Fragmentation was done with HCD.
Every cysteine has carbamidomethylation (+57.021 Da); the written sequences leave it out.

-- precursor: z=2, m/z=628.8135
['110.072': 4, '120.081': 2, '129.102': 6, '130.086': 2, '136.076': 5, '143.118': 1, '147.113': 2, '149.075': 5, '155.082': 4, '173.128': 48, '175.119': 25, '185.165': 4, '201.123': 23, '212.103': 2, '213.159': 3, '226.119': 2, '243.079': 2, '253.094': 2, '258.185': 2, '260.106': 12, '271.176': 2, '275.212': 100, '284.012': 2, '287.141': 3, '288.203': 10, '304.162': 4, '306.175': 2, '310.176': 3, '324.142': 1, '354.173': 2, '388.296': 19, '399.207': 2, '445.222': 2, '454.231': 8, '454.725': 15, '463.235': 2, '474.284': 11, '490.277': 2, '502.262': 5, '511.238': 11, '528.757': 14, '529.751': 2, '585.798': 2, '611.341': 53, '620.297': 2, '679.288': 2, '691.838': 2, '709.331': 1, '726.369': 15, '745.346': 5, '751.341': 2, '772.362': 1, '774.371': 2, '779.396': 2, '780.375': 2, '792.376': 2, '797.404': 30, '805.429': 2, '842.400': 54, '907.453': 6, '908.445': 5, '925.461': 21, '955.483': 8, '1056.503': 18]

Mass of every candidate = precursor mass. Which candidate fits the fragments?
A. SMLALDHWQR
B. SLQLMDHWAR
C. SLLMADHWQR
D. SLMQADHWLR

D fits best.

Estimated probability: 99%
Annotated peaks:
175.119 y1
288.203 y2
474.284 y3
611.341 y4
726.369 y5
797.404 y6
399.207 y6++
925.461 y7
463.235 y7++
1056.503 y8
528.757 y8++
201.123 b2
271.176 y2-NH3
779.396 y6-H2O
780.375 y6-NH3
907.453 y7-H2O
908.445 y7-NH3
454.231 y7-H2O++
454.725 y7-NH3++
173.128 a2
620.297 precursor-NH3++
253.094 internal DH
260.106 internal MQ
110.072 H immonium